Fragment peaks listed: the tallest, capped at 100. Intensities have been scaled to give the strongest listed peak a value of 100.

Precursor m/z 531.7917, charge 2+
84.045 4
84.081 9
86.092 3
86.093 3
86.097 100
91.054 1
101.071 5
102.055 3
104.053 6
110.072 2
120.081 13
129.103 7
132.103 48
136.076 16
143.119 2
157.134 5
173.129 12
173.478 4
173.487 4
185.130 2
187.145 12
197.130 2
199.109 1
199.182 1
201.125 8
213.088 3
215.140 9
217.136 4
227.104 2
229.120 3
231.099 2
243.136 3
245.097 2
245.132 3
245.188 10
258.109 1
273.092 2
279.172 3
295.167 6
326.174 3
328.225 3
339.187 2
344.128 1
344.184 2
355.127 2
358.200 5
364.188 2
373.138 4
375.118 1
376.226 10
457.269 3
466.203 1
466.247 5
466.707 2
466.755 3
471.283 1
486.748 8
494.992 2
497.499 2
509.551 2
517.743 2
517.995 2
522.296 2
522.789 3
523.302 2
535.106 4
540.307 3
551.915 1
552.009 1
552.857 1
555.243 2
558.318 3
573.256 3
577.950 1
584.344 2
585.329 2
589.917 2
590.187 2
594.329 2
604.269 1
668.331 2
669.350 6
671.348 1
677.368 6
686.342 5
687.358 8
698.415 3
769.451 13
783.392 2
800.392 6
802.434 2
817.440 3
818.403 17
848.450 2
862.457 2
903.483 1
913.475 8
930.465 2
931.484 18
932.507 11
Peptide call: TLLETEMLL (99%)
Modified residues: none; Calculated mass: 1061.5678 Da; Precursor mass error: +0.9 ppm; Protein: Centrosomal protein of 44 kDa (CEP44, Q9C0F1); Observed mass: 1061.569 Da
Annotation:
- immonium E-H2O, 84.045
- immonium L/I, 86.097
- immonium E, 102.055
- immonium M, 104.053
- y1, 132.103
- a2, 187.145
- b2-H2O, 197.130
- internal ET-H2O, 213.088
- b2, 215.140
- internal ML-CO, 217.136
- internal ET, 231.099
- internal LE, 243.136
- internal ML, 245.132
- y2, 245.188
- internal LET-H2O, 326.174
- b3, 328.225
- internal LET, 344.184
- y3, 376.226
- b4, 457.269
- p-H2O(2+), 522.789
- b5-H2O, 540.307
- b5, 558.318
- b6-H2O, 669.350
- b6, 687.358
- b7-H2O, 800.392
- b7, 818.403
- y7, 848.450
- b8-H2O, 913.475
- b8, 931.484
Likely co-fragmented peptide: SIQEDLPFL, charge 2, m/z 531.28; its peaks: b2 201.125, y2 279.172, b5 573.256, b6 686.342, b7 783.392, b8 930.465

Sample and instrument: The material is from Homo sapiens. Sample conditions: run type: fraction series; strain: SK-N-MC expressing HLA-A*02:01; material: cells; health: Ewing sarcoma; treatment: interferon gamma; dose: 100 IU/mL; time: 24 h; extract: HLA class I peptides (bb7.2 immunoprecipitation); fraction: 5. The workflow contained no protease digestion step. Spectra from Orbitrap Fusion, fragmentation method HCD.